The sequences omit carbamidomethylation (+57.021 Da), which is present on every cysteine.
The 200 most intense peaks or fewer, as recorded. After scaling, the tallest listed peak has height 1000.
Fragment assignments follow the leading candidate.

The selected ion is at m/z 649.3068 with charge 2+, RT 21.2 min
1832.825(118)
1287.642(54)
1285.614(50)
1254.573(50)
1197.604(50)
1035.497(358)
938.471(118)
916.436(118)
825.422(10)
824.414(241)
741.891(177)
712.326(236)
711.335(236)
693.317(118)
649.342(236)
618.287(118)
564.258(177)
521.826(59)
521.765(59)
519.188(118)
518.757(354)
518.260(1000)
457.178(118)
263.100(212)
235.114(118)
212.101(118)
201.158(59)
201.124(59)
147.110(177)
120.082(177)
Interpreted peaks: y(1) 147.110, y(5) 564.258, y(6) 711.335, y(7) 824.414, y(8) 938.471, y(9) 1035.497, y(9)^2 518.260, b(2) 263.100, y(6)-H2O 693.317, b(4)-NH3 457.178, internal-PN 212.101, imm. F 120.082, y(7) isotope 825.422
Rank 1: FDPNLFSSNEK
Confidence: 99%
Formula: C58H84N14O20; Calculated mass: 1296.5986 Da; Precursor error: +0.3 ppm; Matched intensity: 60%; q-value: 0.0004; Observed mass: 1296.599 Da; Stretches of unproven order: F1-D2, S7-E10

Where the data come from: Recorded for this sample: organism: Schwanniomyces etchellsii; strain: CECT 11406; material: yeast cells. Protein cleavage by trypsin. Spectra from TripleTOF 6600+.